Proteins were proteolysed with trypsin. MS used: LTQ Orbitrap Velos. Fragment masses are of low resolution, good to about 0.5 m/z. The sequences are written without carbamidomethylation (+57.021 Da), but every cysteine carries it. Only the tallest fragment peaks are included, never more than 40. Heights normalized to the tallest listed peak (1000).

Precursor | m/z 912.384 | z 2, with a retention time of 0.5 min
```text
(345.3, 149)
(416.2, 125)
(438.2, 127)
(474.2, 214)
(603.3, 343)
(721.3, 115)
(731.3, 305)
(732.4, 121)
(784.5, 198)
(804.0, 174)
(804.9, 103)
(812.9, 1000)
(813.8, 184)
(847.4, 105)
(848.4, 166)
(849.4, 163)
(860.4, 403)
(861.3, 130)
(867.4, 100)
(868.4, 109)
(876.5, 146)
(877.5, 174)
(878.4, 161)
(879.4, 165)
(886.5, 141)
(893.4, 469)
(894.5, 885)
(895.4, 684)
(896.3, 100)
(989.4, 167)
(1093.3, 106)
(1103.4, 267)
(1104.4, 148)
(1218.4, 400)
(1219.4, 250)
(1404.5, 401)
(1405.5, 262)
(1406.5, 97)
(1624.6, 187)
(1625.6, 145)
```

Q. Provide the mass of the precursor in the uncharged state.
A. Evaluating 2 × (m/z − 1.00728) gives 1822.753 Da.

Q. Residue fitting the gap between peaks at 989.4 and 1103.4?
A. Peak-to-peak difference 114.0; matches asparagine (N), residue mass 114.0.

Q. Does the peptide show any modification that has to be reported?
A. None to report.

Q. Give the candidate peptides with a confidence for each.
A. AQGYGEDNEEQEEGLR
How sure: 0.99

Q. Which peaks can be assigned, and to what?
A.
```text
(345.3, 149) y3
(416.2, 125) unknown
(438.2, 127) unknown
(474.2, 214) y4
(603.3, 343) y5
(721.3, 115) b7
(731.3, 305) y6
(732.4, 121) y6 iso1
(784.5, 198) y13^2
(804.0, 174) y14-H2O^2
(804.9, 103) unknown
(812.9, 1000) y14^2
(813.8, 184) unknown
(847.4, 105) unknown
(848.4, 166) unknown
(849.4, 163) unknown
(860.4, 403) y7
(861.3, 130) y7 iso1
(867.4, 100) unknown
(868.4, 109) unknown
(876.5, 146) unknown
(877.5, 174) unknown
(878.4, 161) unknown
(879.4, 165) unknown
(886.5, 141) unknown
(893.4, 469) unknown
(894.5, 885) unknown
(895.4, 684) unknown
(896.3, 100) unknown
(989.4, 167) y8
(1093.3, 106) b10
(1103.4, 267) y9
(1104.4, 148) y9 iso1
(1218.4, 400) y10
(1219.4, 250) y10 iso1
(1404.5, 401) y12
(1405.5, 262) y12 iso1
(1406.5, 97) unknown
(1624.6, 187) y14
(1625.6, 145) y14 iso1
```

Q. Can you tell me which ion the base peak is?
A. The peak at m/z 812.9 is the ion y14^2, which here means the last 14 residues (GYGEDNEEQEEGLR), charge 2+.